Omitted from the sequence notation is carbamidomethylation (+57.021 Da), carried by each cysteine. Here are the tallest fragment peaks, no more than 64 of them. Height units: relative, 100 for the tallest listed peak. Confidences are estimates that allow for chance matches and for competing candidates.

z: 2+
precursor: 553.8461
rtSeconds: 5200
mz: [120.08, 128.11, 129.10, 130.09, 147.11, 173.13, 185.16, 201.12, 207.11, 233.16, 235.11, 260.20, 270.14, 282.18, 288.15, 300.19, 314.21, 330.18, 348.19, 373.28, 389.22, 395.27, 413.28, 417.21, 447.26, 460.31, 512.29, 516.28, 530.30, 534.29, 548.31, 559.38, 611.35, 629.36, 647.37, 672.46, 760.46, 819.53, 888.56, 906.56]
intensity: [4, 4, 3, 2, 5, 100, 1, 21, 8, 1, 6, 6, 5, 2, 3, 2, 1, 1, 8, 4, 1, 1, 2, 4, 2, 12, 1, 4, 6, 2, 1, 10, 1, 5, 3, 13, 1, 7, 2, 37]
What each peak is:
* 147.11 = y1 +K
* 260.20 = y2 +L
* 373.28 = y3 +L
* 460.31 = y4 +S
* 559.38 = y5 +V
* 672.46 = y6 +L
* 819.53 = y7 +F
* 906.56 = y8 +S
* 201.12 = b2 +SI
* 288.15 = b3 +S
* 548.31 = b5 +FL
* 647.37 = b6 +V
* 129.10 = y1-H2O
* 130.09 = y1-NH3
* 888.56 = y8-H2O
* 270.14 = b3-H2O
* 417.21 = b4-H2O
* 530.30 = b5-H2O
* 629.36 = b6-H2O
* 173.13 = a2
* 207.11 = SF-CO internal
* 235.11 = SF internal
* 282.18 = LVS-H2O internal
* 300.19 = LVS internal
* 314.21 = SLL internal
* 330.18 = ISF-H2O internal
* 348.19 = ISF internal
* 413.28 = LVSL internal
* 447.26 = SFLV internal
* 120.08 = imm F
Proposed sequence: SISFLVSLLK
ID confidence: 99%
Modifications: none | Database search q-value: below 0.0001 | From protein: Large ribosomal subunit protein uL1 (RPL10A, O15613) | Protein positions: 183-192 | Neutral mass: 1105.678 Da | Order not shown by the fragments: S1-I2

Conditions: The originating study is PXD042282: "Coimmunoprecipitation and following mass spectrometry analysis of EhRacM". The sample analysed here came from Entamoeba histolytica HM-1:IMSS. Conditions of this sample: strain: HM-1:IMSS; material: trophozoites; genotype: HA-EhRacM overexpression; treatment: DSP crosslinking; medium: BIS medium; extract: anti-HA co-immunoprecipitation eluate. Proteins were cut into peptides with trypsin. The instrument in this experiment was Orbitrap Fusion Lumos.